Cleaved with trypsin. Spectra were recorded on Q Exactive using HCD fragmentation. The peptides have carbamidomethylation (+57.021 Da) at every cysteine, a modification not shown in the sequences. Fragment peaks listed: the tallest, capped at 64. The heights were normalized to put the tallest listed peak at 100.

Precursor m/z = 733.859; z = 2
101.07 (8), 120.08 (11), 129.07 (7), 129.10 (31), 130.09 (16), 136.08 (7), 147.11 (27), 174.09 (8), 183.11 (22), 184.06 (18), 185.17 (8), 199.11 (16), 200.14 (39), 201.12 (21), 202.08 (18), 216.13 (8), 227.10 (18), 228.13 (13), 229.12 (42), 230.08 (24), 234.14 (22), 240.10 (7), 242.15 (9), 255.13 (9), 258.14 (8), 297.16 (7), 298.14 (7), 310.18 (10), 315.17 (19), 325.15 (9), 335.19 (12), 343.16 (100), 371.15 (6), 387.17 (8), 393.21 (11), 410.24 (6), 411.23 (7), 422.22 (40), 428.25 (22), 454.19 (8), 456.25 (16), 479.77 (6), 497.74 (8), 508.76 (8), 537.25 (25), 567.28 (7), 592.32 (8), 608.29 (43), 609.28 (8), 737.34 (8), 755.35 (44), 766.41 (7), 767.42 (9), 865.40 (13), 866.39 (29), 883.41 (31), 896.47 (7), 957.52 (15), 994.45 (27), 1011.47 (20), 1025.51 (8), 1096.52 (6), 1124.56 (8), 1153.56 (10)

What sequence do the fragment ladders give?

For the precursor at m/z 733.859 in charge state 2+, the neutral mass is 1465.703 Da.

y-ion series, C-terminus onward, starting at 19.018 (water plus a proton):
y1 147.11: +128.09 = K
y2 234.14: +87.03 = S
y3 335.19: +101.05 = T
y4 422.22: +87.03 = S
y5 537.25: +115.03 = D
y6 608.29: +71.04 = A
y7 755.35: +147.06 = F
y8 883.41: +128.06 = Q
y9 1011.47: +128.06 = Q
y10 1124.56: +113.09 = L/I
The gap from the last y ion to the whole peptide (MH+) is 342.15, which corresponds to a gap (residues unknown)

b series, N-terminal residue first, counted from a proton (1.007):
b2 229.12: +228.11 = a gap consistent with D + L/I, or E + V, or M + P
b3 343.16: +114.04 = N
b4 456.25: +113.09 = L/I

Sequence with mass gaps: <gap 228.11>NLQQFADSTSK. Leu and Ile weigh the same, so both are written L.

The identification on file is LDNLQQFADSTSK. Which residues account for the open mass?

228.11: LD, 228.111 by calculation
The whole peptide comes to 1465.705 Da, against 1465.703 measured.

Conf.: 0.99
Assigned peaks:
y1: 147.11
y2: 234.14
y3: 335.19
y4: 422.22
y5: 537.25
y6: 608.29
y7: 755.35
y8: 883.41
y9: 1011.47
y10: 1124.56
b2: 229.12
b3: 343.16
b4: 456.25
y1-H2O: 129.10
y1-NH3: 130.09
y2-H2O: 216.13
y7-H2O: 737.34
y8-H2O: 865.40
y8-NH3: 866.39
y9-NH3: 994.45
b3-H2O: 325.15
b5-NH3: 567.28
a2: 201.12
a3: 315.17
a4: 428.25
int. NL-CO: 200.14
int. DN-CO: 202.08
int. NL: 228.13
int. DN: 230.08
int. LQ: 242.15
imm. Q: 101.07
imm. F: 120.08